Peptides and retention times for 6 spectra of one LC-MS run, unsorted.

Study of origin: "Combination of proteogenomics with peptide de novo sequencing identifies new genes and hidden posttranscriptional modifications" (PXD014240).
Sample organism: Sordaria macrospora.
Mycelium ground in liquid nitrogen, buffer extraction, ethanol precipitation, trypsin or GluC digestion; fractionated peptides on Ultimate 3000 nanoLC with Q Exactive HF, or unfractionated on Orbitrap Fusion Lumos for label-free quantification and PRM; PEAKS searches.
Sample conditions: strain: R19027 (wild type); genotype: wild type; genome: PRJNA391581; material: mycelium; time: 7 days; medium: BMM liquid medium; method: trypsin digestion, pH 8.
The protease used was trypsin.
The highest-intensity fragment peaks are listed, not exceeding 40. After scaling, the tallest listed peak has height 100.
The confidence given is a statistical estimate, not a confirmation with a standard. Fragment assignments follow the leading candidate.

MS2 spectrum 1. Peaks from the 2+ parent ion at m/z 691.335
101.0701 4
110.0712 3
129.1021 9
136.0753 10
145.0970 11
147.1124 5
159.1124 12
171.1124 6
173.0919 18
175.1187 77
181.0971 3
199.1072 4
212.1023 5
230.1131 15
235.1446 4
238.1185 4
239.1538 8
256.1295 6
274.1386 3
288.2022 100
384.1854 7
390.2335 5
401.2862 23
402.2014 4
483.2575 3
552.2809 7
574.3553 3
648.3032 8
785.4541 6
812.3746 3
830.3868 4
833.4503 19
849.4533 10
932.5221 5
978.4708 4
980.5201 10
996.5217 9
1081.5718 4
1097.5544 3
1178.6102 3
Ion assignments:
- 101.0701: Imm-Q
- 145.0970: a2
- 173.0919: b2
- 175.1187: y1
- 212.1023: TQ-H2O internal
- 230.1131: TQ internal
- 256.1295: b3-H2O
- 274.1386: b3
- 288.2022: y2
- 384.1854: b4-H2O
- 401.2862: y3
- 402.2014: b4
- 483.2575: b5-H2O
- 552.2809: y4
- 812.3746: b8-H2O
- 830.3868: b8
ID: TATQVDDVC(triox)LIR 90%
Retention time: 56.8 min

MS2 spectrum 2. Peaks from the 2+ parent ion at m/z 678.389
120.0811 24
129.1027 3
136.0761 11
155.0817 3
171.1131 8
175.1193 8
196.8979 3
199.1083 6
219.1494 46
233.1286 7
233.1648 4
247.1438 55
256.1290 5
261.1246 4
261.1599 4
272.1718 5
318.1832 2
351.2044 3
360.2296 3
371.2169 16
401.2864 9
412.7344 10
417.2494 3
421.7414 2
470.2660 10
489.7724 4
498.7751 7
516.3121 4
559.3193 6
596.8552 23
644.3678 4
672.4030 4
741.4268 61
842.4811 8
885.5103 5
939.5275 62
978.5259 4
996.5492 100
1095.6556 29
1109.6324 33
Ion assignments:
- 120.0811: Imm-F
- 155.0817: GP internal
- 171.1131: LG internal
- 175.1193: y1
- 199.1083: PT internal
- 219.1494: a2
- 233.1648: FL-CO internal
- 247.1438: b2
- 256.1290: GPT internal
- 261.1599: FL internal
- 318.1832: FLG internal
- 360.2296: b3
- 371.2169: y6^2
- 401.2864: y3
- 412.7344: y7-H2O^2
- 417.2494: b4
- 421.7414: y7^2
- 470.2660: y8^2
- 489.7724: y9-H2O^2
- 498.7751: y9^2
- 516.3121: y4
- 644.3678: y5
- 741.4268: y6
- 842.4811: y7
- 939.5275: y8
- 978.5259: y9-H2O
- 996.5492: y9
- 1109.6324: y10
ID: VFLGPTPQDLIR 99%
Retention time: 67.9 min

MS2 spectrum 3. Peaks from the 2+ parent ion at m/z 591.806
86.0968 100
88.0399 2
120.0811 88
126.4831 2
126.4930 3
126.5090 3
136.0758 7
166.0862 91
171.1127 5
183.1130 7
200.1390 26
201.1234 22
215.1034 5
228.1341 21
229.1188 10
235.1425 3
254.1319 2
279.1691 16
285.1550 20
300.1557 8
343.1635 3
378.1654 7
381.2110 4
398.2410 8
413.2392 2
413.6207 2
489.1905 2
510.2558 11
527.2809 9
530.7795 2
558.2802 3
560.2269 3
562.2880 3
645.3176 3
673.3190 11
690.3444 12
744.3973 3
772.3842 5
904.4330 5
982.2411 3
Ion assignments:
- 86.0968: Imm-L/I
- 88.0399: Imm-D
- 120.0811: Imm-F
- 136.0758: Imm-Y
- 166.0862: y1
- 171.1127: LG internal
- 200.1390: a2
- 201.1234: DL-CO internal
- 215.1034: VD internal
- 228.1341: b2
- 229.1188: DL internal
- 279.1691: y2
- 285.1550: b3
- 300.1557: GLE internal
- 378.1654: YVD internal
- 381.2110: b4-NH3
- 398.2410: b4
- 413.2392: LGLE internal
- 510.2558: b5-NH3
- 527.2809: b5
- 673.3190: b6-NH3
- 690.3444: b6
- 772.3842: b7-NH3
- 904.4330: b8
ID: NLGLEYVDLF 99%
Retention time: 103.3 min

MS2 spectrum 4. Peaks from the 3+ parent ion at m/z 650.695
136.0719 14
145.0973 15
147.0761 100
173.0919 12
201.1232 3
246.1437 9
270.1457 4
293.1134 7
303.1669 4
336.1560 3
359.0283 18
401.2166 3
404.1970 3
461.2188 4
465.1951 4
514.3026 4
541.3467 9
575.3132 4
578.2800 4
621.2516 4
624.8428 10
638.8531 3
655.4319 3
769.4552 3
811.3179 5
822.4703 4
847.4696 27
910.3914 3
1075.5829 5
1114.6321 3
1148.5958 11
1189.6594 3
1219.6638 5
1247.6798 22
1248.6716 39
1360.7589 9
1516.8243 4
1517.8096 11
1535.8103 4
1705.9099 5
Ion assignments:
- 145.0973: a2
- 147.0761: y1
- 173.0919: b2
- 201.1232: IS internal
- 246.1437: y2
- 293.1134: YE internal
- 303.1669: y3
- 336.1560: b3
- 401.2166: PFGV internal
- 465.1951: b4
- 514.3026: PFGVI internal
- 578.2800: b5
- 847.4696: b7
- 1148.5958: b10
- 1247.6798: b11
- 1360.7589: b12
- 1516.8243: b14-H2O
- 1517.8096: b14-NH3
ID: TAYELLRPFGVISSIGVQ 99%
Retention time: 92.5 min

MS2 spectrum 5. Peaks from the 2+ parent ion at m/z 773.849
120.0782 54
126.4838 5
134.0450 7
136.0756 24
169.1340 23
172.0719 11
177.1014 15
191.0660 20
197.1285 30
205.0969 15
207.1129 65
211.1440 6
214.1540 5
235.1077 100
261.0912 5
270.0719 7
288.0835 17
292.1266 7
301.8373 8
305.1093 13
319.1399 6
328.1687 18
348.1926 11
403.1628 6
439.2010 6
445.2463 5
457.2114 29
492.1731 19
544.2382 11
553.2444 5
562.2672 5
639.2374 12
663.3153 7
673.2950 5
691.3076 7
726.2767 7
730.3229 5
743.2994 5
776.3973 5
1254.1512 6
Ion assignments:
- 134.0450: y1
- 136.0756: Imm-Y
- 169.1340: PV-CO internal
- 172.0719: NG internal
- 177.1014: FG-CO internal
- 191.0660: y2
- 197.1285: PV internal
- 205.0969: FG internal
- 207.1129: a2
- 211.1440: LP internal
- 235.1077: b2
- 261.0912: ME internal
- 288.0835: y3-NH3
- 292.1266: SFG internal
- 305.1093: y3
- 319.1399: GFN internal
- 328.1687: PVM internal
- 348.1926: b3
- 439.2010: SFGF internal
- 445.2463: b4
- 457.2114: PVME internal
- 492.1731: y5-NH3
- 639.2374: y6-NH3
- 691.3076: PVMESF internal
- 726.2767: y7-NH3
- 743.2994: y7
ID: AYLPVMESFGFNGD 99%
Retention time: 98.4 min

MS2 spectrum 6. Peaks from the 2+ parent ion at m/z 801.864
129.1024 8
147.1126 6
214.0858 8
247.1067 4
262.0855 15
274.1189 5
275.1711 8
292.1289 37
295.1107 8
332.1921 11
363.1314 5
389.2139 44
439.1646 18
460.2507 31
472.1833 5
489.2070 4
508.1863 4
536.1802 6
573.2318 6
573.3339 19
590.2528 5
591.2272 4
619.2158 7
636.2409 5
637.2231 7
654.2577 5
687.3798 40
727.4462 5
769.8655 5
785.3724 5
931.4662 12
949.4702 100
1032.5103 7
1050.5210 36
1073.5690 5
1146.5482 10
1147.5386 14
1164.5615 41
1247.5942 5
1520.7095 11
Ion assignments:
- 129.1024: y1-H2O
- 147.1126: y1
- 262.0855: M(ox)N internal
- 274.1189: b3-H2O
- 275.1711: y3
- 292.1289: b3
- 295.1107: FM(ox) internal
- 332.1921: y4
- 363.1314: M(ox)NT internal
- 389.2139: y5
- 439.1646: b4
- 460.2507: y6
- 489.2070: b5-CH4SO
- 536.1802: b5-NH3
- 573.3339: y7
- 590.2528: b6-CH4SO
- 636.2409: b6-H2O
- 637.2231: b6-NH3
- 654.2577: b6
- 687.3798: y8
- 769.8655: precursor-CH4SO^2
- 785.3724: y9-NH3
- 949.4702: y10
- 1032.5103: y11-H2O
- 1050.5210: y11
- 1146.5482: y12-H2O
- 1147.5386: y12-NH3
- 1164.5615: y12
- 1247.5942: y13-CH4SO
ID: SGFM(ox)NTFN(deam)NLAGGGAK 90% or SGFM(ox)NTFNN(deam)LAGGGAK 10%
Retention time: 43.1 min